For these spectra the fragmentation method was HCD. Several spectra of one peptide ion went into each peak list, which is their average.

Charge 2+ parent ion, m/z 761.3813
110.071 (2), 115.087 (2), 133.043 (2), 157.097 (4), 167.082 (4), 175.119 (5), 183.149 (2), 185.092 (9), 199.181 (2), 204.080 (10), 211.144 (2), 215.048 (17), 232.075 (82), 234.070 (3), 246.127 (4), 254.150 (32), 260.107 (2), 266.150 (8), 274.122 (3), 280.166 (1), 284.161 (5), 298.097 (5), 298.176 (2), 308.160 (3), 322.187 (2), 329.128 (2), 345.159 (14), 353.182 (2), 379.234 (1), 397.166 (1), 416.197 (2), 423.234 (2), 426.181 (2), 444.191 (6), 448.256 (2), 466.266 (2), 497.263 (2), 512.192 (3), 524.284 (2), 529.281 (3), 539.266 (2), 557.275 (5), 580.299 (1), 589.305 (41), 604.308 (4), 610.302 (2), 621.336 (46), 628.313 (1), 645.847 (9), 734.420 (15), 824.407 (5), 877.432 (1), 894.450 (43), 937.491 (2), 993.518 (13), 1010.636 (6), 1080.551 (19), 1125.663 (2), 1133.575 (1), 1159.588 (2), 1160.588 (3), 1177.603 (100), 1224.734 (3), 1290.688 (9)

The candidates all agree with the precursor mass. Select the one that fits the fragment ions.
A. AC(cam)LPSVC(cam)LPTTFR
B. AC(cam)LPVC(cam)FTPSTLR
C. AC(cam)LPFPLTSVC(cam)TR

A (AC(cam)LPSVC(cam)LPTTFR). The number of matched b and y ions is 17 for A, 8 for B and 8 for C.

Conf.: 0.99
Assignments:
* 175.12 = y1+
* 322.19 = y2+
* 423.23 = y3+
* 524.28 = y4+
* 621.34 = y5+
* 734.42 = y6+
* 894.45 = y7+
* 993.52 = y8+
* 497.26 = y8++
* 1080.55 = y9+
* 1177.60 = y10+
* 589.31 = y10++
* 1290.69 = y11+
* 645.85 = y11++
* 232.08 = b2+
* 345.16 = b3+
* 628.31 = b6+
* 604.31 = y5-NH3+
* 877.43 = y7-NH3+
* 1159.59 = y10-H2O+
* 580.30 = y10-H2O++
* 610.30 = b6-H2O+
* 204.08 = a2+
* 157.10 = internal PS-CO
* 167.08 = internal PS-H2O
* 183.15 = internal LP-CO
* 185.09 = internal PS
* 211.14 = internal LP
* 246.13 = internal C(cam)L-CO
* 260.11 = internal VC(cam)
* 266.15 = internal PSV-H2O
* 274.12 = internal C(cam)L
* 280.17 = internal LPS-H2O
* 284.16 = internal PSV
* 298.18 = internal LPS
* 444.19 = internal PSVC(cam)
* 557.28 = internal PSVC(cam)L
* 133.04 = imm. C(cam)